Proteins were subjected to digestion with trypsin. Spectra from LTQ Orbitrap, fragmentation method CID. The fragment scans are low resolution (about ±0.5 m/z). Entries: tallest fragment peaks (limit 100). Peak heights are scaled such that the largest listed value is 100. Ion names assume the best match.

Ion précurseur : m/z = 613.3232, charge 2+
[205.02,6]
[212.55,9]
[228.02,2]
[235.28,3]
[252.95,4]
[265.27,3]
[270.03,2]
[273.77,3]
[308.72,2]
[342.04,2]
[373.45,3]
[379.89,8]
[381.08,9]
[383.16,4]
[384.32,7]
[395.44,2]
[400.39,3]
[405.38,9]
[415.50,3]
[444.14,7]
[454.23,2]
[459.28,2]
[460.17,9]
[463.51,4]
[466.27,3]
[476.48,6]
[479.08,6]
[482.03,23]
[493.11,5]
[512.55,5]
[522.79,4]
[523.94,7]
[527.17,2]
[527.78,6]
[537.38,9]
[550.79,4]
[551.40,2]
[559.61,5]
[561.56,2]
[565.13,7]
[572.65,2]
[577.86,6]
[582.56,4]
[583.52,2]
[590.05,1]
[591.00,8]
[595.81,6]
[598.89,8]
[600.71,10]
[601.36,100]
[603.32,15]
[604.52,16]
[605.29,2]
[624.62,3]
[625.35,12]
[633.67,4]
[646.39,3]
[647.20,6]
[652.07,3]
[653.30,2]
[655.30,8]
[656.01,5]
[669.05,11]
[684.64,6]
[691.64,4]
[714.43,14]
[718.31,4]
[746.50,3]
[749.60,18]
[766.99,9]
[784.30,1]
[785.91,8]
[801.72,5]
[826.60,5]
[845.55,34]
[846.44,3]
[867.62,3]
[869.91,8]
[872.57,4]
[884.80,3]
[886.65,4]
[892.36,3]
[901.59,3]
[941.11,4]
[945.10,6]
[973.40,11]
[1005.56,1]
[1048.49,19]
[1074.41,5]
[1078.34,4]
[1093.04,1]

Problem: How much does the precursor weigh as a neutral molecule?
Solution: 1224.632 Da, obtained as 2 × (m/z − 1.00728).

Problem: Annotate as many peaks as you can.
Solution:
381.08  y3
625.35  y5
601.36  b6
714.43  b7
845.55  b8
973.40  b9
604.52  prec-18(2+)
846.44  b8 isotope

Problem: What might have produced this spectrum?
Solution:
  YLGPAVLMQAY: highly likely

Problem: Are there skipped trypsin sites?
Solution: No site was missed.

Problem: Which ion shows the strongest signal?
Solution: The peak at m/z 601.36 is b6: the first 6 residues (YLGPAV), charge 1+.

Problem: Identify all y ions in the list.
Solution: y3 and y5.